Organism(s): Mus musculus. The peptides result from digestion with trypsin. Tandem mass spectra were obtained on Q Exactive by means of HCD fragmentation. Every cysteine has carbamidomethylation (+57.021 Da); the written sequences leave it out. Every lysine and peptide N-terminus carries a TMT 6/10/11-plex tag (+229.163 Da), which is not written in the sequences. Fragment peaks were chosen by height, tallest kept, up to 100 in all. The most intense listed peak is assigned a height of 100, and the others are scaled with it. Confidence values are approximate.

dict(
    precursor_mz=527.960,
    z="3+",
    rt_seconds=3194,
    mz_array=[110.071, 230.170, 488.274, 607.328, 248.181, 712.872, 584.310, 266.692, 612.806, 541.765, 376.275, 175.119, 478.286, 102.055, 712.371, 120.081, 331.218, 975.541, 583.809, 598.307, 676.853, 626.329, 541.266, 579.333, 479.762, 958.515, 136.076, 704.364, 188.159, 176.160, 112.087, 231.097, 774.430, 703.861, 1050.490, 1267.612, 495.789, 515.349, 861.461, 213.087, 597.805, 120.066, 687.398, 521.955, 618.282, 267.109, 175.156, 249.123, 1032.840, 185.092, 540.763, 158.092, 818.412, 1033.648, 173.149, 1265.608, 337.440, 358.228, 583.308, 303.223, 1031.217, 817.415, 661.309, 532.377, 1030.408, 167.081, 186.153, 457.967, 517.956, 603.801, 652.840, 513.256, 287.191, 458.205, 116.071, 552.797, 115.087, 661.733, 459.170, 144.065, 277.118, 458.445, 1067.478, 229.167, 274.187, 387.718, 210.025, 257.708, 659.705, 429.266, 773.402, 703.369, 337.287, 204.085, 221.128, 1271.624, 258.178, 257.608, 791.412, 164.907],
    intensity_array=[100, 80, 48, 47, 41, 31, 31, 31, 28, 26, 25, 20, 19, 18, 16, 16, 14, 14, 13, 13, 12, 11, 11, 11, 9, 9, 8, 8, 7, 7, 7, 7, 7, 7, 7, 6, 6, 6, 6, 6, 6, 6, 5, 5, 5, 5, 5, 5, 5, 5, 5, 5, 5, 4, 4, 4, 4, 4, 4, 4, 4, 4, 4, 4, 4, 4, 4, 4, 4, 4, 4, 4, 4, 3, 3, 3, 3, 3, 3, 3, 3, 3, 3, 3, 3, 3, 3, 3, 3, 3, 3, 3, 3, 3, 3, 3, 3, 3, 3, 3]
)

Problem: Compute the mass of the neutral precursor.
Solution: It is 1580.858 Da, since (m/z − 1.00728) × 3 gives that value.

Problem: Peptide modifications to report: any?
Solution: No, there is none to report.

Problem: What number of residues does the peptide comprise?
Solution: The peptide has 10 residues.

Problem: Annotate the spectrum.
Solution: 376.275 = y1 +K; 532.377 = y2 +R; 266.692 = y2++; 975.541 = y7; 488.274 = y7++; 552.797 = y8++ +E; 626.329 = y9++ +F; 331.218 = b1 +T; 478.286 = b2 +F; 607.328 = b3 +E; 791.412 = b5 +PS; 1050.490 = b8 +SGD; 603.801 = b9++ +R; 515.349 = y2-NH3; 258.178 = y2-NH3++; 687.398 = y4-NH3; 774.430 = y5-NH3; 387.718 = y5-NH3++; 861.461 = y6-NH3; 958.515 = y7-NH3; 479.762 = y7-NH3++; 773.402 = b5-H2O; 303.223 = a1; 579.333 = a3; 521.955 = prec-H2O+++; 102.055 = imm. E; 112.087 = imm. R-NH3; 120.081 = imm. F; 230.170 = cleaved tag

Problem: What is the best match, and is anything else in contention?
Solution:
- TFEPSSGDRK: 99%